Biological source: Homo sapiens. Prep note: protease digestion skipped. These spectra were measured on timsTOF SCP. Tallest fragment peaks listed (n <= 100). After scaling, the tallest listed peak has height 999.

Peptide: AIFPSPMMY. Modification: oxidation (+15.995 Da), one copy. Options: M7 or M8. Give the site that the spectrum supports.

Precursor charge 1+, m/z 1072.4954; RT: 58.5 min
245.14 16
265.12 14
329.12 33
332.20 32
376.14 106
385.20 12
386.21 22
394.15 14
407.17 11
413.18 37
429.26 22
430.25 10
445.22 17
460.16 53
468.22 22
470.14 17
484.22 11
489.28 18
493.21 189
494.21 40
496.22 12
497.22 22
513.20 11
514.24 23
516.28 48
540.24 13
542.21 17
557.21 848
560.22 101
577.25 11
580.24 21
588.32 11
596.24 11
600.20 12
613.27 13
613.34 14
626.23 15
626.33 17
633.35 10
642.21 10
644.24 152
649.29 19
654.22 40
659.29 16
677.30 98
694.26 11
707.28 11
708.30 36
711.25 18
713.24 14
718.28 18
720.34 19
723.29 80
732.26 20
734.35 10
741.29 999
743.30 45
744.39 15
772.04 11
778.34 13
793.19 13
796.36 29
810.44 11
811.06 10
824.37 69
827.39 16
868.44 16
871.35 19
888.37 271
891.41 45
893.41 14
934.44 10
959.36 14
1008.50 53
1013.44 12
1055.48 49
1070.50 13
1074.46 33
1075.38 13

On the basis of y2 at 329.12 and b7 at 744.39, the site that fits is M8, not M7. The site is M8, that is, AIFPSPMM[+15.9949]Y.

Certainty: probable, 95%
Labelled peaks:
329.12: y2 +M[+15.9949]Y
460.16: y3 +M
557.21: y4 +P
644.24: y5 +S
741.29: y6 +P
888.37: y7 +F
332.20: b3 +AIF
429.26: b4 +P
516.28: b5 +S
613.34: b6 +P
744.39: b7 +M
891.41: b8 +M[+15.9949]
265.12: y2-CH4SO
493.21: y4-CH4SO
580.24: y5-CH4SO
626.23: y5-H2O
677.30: y6-CH4SO
723.29: y6-H2O
824.37: y7-CH4SO
1008.50: prec-CH4SO
1055.48: prec-NH3
376.14: int. PMM[+15.9949]
413.18: int. PSPM
560.22: int. PSPMM[+15.9949]